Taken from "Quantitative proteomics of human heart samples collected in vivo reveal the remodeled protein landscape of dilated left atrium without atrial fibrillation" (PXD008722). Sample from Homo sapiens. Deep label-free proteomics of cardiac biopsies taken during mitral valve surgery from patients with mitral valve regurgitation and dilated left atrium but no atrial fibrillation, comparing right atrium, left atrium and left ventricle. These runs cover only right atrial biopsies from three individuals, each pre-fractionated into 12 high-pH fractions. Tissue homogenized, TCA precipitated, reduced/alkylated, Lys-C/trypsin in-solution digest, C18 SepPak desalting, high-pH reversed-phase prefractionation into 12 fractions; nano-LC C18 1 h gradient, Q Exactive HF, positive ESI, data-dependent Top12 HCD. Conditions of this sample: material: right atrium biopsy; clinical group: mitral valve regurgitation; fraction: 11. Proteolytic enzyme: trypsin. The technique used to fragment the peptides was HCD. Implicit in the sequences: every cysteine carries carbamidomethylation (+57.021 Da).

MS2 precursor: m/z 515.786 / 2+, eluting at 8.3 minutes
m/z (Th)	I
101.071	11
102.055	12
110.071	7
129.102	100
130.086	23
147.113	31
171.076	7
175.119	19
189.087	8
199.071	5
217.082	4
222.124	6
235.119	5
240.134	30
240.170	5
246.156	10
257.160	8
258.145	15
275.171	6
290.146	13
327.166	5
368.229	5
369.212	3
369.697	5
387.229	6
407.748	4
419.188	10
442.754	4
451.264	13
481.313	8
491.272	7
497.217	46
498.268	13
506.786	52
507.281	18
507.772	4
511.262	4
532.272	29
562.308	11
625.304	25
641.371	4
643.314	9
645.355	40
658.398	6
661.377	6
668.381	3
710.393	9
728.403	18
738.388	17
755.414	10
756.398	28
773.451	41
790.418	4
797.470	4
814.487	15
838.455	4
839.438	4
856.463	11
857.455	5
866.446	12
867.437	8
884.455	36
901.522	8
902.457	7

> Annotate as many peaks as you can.
* 147.11 = y1
* 275.17 = y2
* 658.40 = y5
* 814.49 = y7
* 407.75 = y7++
* 901.52 = y8
* 451.26 = y8++
* 217.08 = b2
* 643.31 = b6
* 756.40 = b7
* 884.46 = b8
* 129.10 = y1-H2O
* 130.09 = y1-NH3
* 257.16 = y2-H2O
* 258.15 = y2-NH3
* 641.37 = y5-NH3
* 442.75 = y8-NH3++
* 199.07 = b2-H2O
* 511.26 = b5-H2O
* 625.30 = b6-H2O
* 738.39 = b7-H2O
* 369.70 = b7-H2O++
* 866.45 = b8-H2O
* 867.44 = b8-NH3
* 102.06 = a1
* 189.09 = a2
* 728.40 = a7
* 856.46 = a8
* 101.07 = Q immonium

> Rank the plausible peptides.
- ESGVRNLQK (confident)
Further peaks fit a co-eluting peptide: EKKLLEDR (2+), giving y1 175.12, y2 290.15, y3 419.19, y4 532.27, y5 645.36, y6 773.45